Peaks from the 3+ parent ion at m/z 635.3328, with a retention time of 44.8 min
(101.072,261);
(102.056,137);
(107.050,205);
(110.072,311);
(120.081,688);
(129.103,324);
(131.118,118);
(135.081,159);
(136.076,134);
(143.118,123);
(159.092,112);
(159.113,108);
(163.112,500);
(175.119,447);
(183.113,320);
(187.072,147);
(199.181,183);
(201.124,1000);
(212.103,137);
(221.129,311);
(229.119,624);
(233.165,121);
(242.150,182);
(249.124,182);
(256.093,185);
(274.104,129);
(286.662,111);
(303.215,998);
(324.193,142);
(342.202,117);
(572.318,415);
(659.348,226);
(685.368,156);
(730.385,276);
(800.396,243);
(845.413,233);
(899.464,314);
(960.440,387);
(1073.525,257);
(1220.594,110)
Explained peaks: 175.119 is y1 | 303.215 is y2 | 572.318 is y5 | 286.662 is y5^2 | 659.348 is y6 | 730.385 is y7 | 845.413 is y8 | 960.440 is y9 | 1073.525 is y10 | 1220.594 is y11 | 229.119 is b2 | 342.202 is b3 | 324.193 is b3-H2O | 102.056 is a1 | 201.124 is a2 | 187.072 is int DA | 221.129 is int TF-CO | 242.150 is int LQ | 249.124 is int TF | 256.093 is int DAS-H2O | 274.104 is int DAS | 101.072 is immonium Q | 120.081 is immonium F
Likeliest peptide: EVLLQTFLDDASPGDKR
Confidence: 99%
Modifications: none
Formula: C83H134N22O29
Calculated monoisotopic mass: 1902.9687 Da
Precursor mass error: +4.1 ppm
Explained intensity: 68%
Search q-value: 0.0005
From protein: Apolipoprotein B (APOB, A0A3Q2HRX3)
Organism: Equus caballus

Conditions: Taxonomy: Equus caballus. Experimental condition: material: synovial fluid; extract: native (no depletion). Cleaved with trypsin. Run on Q Exactive.